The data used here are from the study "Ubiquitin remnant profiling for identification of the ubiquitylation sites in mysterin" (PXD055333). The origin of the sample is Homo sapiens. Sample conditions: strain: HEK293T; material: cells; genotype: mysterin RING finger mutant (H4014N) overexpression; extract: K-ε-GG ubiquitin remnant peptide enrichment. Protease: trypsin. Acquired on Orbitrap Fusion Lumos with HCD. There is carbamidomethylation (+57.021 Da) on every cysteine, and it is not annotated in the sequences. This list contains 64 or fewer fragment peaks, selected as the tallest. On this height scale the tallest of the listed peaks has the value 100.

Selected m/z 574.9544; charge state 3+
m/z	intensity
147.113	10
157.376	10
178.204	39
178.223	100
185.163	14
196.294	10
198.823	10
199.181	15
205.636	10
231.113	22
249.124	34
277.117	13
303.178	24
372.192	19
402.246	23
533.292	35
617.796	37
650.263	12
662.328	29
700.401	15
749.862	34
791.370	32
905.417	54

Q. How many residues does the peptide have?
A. It contains 13 residues.

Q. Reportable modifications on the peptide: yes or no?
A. Yes, report a diglycine remnant of ubiquitin on K6.

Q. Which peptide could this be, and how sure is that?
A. EFLVSK(+114.04)NEEMVQR - high, 99%

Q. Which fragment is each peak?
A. 249.124 [a2] | 277.117 [b2] | 303.178 [y2] | 372.192 [b3-H2O] | 402.246 [y3] | 533.292 [y4] | 617.796 [y9²⁺] | 662.328 [y5] | 791.370 [y6] | 905.417 [y7]

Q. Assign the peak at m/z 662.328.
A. m/z 662.328 represents y5, namely the last 5 residues (EMVQR), charge 1+.

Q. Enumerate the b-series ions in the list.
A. b2.